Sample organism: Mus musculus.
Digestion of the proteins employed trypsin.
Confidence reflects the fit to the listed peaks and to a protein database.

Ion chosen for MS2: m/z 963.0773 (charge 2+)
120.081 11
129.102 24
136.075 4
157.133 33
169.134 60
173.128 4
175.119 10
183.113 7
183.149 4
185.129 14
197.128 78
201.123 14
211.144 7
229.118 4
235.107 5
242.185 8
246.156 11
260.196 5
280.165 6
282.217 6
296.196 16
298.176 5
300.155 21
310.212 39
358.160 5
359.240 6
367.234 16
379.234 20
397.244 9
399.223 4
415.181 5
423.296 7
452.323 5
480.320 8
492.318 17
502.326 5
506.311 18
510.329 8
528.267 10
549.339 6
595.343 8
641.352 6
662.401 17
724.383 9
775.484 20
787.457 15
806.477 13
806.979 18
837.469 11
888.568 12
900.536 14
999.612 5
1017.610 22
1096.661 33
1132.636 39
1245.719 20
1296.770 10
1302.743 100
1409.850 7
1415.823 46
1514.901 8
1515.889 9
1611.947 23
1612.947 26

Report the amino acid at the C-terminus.
Arginine [R].

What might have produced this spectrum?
{"ISLPVIGLDELLK(+27.99)FIAR": "90%"}

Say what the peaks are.
175.119 is y1 +R, 246.156 is y2 +A, 359.240 is y3 +I, 506.311 is y4 +F, 662.401 is y5 +K(+27.99), 775.484 is y6 +L, 888.568 is y7 +L, 1017.610 is y8 +E, 1132.636 is y9 +D, 1245.719 is y10 +L, 1302.743 is y11 +G, 1415.823 is y12 +I, 1514.901 is y13 +V, 1611.947 is y14 +P, 806.477 is y14^2, 201.123 is b2 +IS, 510.329 is b5 +LPV, 183.113 is b2-H2O, 296.196 is b3-H2O, 492.318 is b5-H2O, 173.128 is a2, 157.133 is int IA-CO, 169.134 is int PV-CO, 183.149 is int LP-CO, 185.129 is int IA, 197.128 is int PV, 211.144 is int LP, 229.118 is int LD, 280.165 is int SLP-H2O, 298.176 is int SLP, 310.212 is int LPV, 358.160 is int LDE, 367.234 is int PVIG, 397.244 is int SLPV, 399.223 is int IGLD, 415.181 is int GLDE, 423.296 is int LPVI, 480.320 is int PVIGL, 595.343 is int PVIGLD, 120.081 is F immonium, 806.979 is y14^2+i, 1612.947 is y14+i

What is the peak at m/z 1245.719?
m/z 1245.719 is due to y10, that is, the last 10 residues (LDELLKFIAR), charge 1+.